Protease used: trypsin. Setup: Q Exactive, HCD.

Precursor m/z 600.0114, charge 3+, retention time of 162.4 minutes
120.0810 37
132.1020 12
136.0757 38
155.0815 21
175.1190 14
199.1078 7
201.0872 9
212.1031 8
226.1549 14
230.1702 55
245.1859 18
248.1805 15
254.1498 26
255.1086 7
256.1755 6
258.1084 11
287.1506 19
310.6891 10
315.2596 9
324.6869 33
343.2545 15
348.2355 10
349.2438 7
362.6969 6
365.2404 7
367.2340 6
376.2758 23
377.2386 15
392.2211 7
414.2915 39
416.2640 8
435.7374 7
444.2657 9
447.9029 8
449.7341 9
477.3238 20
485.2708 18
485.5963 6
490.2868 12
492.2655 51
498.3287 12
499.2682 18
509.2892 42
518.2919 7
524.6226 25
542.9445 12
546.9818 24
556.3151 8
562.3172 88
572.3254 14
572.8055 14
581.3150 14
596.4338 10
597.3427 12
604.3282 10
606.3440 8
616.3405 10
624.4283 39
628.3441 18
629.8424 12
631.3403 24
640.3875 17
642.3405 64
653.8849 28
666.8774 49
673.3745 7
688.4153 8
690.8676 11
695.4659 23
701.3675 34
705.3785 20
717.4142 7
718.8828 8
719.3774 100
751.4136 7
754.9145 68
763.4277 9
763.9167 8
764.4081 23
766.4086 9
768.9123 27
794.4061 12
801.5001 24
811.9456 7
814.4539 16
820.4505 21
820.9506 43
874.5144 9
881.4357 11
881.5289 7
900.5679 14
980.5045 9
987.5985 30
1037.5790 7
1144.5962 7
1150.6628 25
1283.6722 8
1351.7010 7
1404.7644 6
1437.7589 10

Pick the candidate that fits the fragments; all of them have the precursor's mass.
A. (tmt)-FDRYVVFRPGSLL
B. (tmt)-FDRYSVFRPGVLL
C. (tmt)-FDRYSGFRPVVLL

Option B.

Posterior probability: 99%
Fragment matches:
ion	m/z
immonium F	120.08
y1	132.10
immonium Y	136.08
tag ion	230.17
y2	245.19
int. PGV	254.15
b3(2+)	324.69
a1	349.24
int. PGVL	367.23
b1	377.24
b5(2+)	449.73
b2	492.27
y5	498.33
b6(2+)	499.27
b7(2+)	572.81
b3-17	631.34
b8-17(2+)	642.34
y11(2+)	653.88
b9-17(2+)	690.87
b10-18(2+)	718.88
b10-17(2+)	719.38
b11-17(2+)	768.91
b4-17	794.41
y7	801.50
b5-17	881.44
y8	900.57
b6-17	980.50
y9	987.60
b7	1144.60
y10	1150.66
b8-17	1283.67
y12-17	1404.76
b10-17	1437.76